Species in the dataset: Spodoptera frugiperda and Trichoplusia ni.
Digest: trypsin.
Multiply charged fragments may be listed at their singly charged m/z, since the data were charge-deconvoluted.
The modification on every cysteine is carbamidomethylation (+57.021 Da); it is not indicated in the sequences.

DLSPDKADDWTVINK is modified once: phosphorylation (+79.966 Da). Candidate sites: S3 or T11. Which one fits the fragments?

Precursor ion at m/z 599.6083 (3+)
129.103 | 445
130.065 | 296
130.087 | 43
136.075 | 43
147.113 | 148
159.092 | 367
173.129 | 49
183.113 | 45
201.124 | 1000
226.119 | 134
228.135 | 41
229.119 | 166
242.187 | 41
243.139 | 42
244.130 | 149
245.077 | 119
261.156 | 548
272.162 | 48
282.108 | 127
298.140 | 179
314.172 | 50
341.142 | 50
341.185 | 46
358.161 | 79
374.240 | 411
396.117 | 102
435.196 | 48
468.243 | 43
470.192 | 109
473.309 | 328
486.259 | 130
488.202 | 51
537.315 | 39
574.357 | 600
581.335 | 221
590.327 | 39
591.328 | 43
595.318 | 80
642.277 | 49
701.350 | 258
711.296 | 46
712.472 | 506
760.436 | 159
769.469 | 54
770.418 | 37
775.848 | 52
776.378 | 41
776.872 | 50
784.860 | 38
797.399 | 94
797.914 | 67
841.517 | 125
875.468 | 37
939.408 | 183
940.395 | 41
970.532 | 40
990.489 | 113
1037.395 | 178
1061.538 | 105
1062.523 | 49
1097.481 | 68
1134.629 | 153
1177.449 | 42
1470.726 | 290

It is on S3, making the peptide DLS[Phospho]PDKADDWTVINK. Modification at S3 explains y5 at 574.357, y12^2 at 701.350 and y6 at 760.436; modification at T11 does not.

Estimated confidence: 99%
Matched peaks: {"y1": 147.113, "y2": 261.156, "y3": 374.240, "y4": 473.309, "y5": 574.357, "y6": 760.436, "y7": 875.468, "y8": 990.489, "y9": 1061.538, "y10^2": 595.318, "y12^2": 701.350, "y13^2": 784.860, "b2": 229.119, "b3": 396.117, "y1-H2O": 129.103, "y1-NH3": 130.087, "y2-NH3": 244.130, "y13-H3PO4": 1470.726, "y13-H2O^2": 775.848, "b3-H3PO4": 298.140, "b9-H3PO4": 939.408, "b14-H3PO4^2": 776.872, "a2": 201.124, "internal IN": 228.135, "internal PDK": 341.185, "internal PDKADD": 642.277, "immonium W": 159.092}